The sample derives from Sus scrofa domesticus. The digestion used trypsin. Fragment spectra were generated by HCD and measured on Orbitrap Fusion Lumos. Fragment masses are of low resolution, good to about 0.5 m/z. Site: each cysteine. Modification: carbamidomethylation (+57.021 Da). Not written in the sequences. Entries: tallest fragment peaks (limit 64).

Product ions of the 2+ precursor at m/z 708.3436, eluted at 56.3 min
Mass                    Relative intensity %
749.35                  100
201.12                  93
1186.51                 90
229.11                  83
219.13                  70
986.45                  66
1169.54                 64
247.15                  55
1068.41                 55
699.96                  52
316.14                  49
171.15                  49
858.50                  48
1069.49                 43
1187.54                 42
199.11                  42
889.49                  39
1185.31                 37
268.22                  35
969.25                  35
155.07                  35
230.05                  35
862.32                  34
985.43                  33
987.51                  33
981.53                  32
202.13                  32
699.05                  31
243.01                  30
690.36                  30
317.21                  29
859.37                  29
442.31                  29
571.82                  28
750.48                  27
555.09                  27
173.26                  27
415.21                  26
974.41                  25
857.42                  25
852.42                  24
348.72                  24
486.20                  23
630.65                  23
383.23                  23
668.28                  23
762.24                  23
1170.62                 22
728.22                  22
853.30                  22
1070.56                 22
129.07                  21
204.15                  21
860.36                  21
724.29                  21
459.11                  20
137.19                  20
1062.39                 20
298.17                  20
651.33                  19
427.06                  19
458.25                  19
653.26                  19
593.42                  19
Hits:
- DMTSEQLDDILK(+8), 0.99
Mods: a heavy SILAC label on K12
Elemental formula: C52[13C]6H98N12[15N]2O24S
Calculated mass: 1414.6741 Da
Mass error: -1.0 ppm
Bond coverage: 7 of 11
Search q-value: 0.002
Order taken from the database: D1-M2, L7-I10
Fragment ions: y1-18 (137.19); y1 (155.07); a2 (219.13); b2-18 (229.11); b2 (247.15); y2 (268.22); p-18^2 (699.05); y6 (724.29); y7 (852.42); y8 (981.53); y9 (1068.41); y9 iso1 (1069.49); y10 (1169.54); y10 iso1 (1170.62)